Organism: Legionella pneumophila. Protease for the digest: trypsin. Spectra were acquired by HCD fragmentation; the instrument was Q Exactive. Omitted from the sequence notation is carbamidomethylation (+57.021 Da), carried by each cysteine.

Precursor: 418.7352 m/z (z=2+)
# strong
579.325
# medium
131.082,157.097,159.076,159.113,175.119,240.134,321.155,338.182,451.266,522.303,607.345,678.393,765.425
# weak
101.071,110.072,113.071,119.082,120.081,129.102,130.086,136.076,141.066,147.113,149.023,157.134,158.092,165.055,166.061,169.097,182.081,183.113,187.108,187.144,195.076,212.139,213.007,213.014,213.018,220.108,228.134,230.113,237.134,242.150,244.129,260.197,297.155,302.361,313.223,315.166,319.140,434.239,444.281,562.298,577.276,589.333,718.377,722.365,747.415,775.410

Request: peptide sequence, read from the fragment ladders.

For the precursor at m/z 418.7352 in charge state 2+, the neutral mass is 835.456 Da.

y series from the C-terminal end, starting value H2O + H+ (19.018):
y1 175.119: +156.101 = R
y2 338.182: +163.063 = Y
y3 451.266: +113.084 = L/I
y4 522.303: +71.037 = A
y5 579.325: +57.022 = G
y6 678.393: +99.068 = V
y7 765.425: +87.032 = S
Delta mass, final y ion to intact peptide (MH+): 71.04 = A

b series, N-terminal end first, starting from the mass of a proton (1.007):
b2 159.076: +158.069 = possibly A + S, or G + T
b? 315.166: +156.090 = possibly R, or G + V

We match the spectrum to ASVGAIYR, calculated mass 835.455 Da. The steps do not tell L from I, so the letters chosen there are not shown by the ladders.

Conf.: confident
Annotation: VG-CO internal (129.102), a2 (131.082), immonium Y (136.076), b2-H2O (141.066), VG internal (157.097), y1-NH3 (158.092), b2 (159.076), SV-CO internal (159.113), SV-H2O internal (169.097), y1 (175.119), SV internal (187.108), VGA internal (228.134), b3-H2O (240.134), GAI internal (242.150), SVG internal (244.129), b4-H2O (297.155), b4 (315.166), y2-NH3 (321.155), y2 (338.182), y3-NH3 (434.239), y3 (451.266), y4 (522.303), y5-NH3 (562.298), y5 (579.325), y6 (678.393), y7-H2O (747.415), y7 (765.425)